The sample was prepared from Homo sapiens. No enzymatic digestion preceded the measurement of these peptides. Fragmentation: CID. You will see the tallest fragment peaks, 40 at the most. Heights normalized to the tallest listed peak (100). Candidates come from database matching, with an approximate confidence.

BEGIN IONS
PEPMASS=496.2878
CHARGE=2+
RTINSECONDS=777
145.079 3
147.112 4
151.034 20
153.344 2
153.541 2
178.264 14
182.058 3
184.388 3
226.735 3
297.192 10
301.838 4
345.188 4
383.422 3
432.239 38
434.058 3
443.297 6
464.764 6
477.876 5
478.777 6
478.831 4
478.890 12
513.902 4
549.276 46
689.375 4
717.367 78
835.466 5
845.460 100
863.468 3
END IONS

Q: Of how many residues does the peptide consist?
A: A total of 9 residues.

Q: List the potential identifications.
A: RTSGFPAKK, 0.99

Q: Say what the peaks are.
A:
* 147.112 = y1
* 297.192 = int(PAK)
* 345.188 = b3
* 443.297 = y4
* 549.276 = b5
* 689.375 = a7
* 717.367 = b7
* 835.466 = y8
* 845.460 = b8

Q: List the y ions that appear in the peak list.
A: y1, y4 and y8.

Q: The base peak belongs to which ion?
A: The m/z 845.460 peak is b8, meaning the first 8 residues (RTSGFPAK), charge 1+.

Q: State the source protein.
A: Cadherin-6 (CDH6, P55285), residues 27 to 35.

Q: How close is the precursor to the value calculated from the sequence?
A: theoretical_mz=496.2878; error=0.0 ppm.